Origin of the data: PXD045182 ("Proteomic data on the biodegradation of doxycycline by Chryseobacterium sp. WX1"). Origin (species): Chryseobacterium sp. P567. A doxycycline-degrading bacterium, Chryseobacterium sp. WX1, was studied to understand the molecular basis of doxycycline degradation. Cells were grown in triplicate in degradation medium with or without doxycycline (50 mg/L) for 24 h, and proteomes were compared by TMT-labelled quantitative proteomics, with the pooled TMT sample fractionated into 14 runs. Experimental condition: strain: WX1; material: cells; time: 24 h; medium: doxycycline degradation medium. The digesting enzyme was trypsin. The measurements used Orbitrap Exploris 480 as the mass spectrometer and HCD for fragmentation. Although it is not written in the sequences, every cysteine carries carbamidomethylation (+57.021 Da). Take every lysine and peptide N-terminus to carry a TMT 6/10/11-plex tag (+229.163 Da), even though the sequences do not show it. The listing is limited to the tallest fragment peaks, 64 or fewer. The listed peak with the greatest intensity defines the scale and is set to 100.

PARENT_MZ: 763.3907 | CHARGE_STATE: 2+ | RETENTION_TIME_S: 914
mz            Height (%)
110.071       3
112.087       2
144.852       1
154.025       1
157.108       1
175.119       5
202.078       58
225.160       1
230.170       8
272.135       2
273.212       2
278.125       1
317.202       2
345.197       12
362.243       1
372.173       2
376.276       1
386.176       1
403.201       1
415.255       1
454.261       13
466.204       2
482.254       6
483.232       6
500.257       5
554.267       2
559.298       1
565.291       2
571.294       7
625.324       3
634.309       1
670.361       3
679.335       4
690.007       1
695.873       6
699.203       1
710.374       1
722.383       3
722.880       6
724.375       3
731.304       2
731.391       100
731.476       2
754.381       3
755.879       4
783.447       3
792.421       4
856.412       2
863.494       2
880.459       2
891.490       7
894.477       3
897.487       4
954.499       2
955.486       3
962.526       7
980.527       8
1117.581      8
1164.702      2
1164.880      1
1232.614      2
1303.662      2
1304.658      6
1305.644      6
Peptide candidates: {"DHM(+15.99)NLVAPNNR": "99%"}
Molecular formula: C60[13C]4H105N20[15N]O20S | Calculated monoisotopic mass: 1524.7670 Da | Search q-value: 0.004 | Precursor neutral mass: 1524.767 Da | Order not fixed by the main ion series: none
Fragment assignments:
ion	m/z
y1	175.12
y3	403.20
y4	500.26
y5	571.29
y6	670.36
y7	783.45
y8	897.49
b1	345.20
b2	482.25
b5	856.41
b6	955.49
y1-H2O	157.11
y2-NH3	272.14
y3-NH3	386.18
y4-NH3	483.23
y5-NH3	554.27
y8-NH3	880.46
y9-CH4SO	980.53
y10-CH4SO	1117.58
b3-CH4SO	565.29
b4-CH4SO	679.34
b5-CH4SO	792.42
b6-CH4SO	891.49
b7-CH4SO	962.53
a1	317.20
a2	454.26
precursor-CH4SO^2	731.39
precursor-H2O^2	754.38
immonium H	110.07
immonium R-NH3	112.09
tag ion	230.17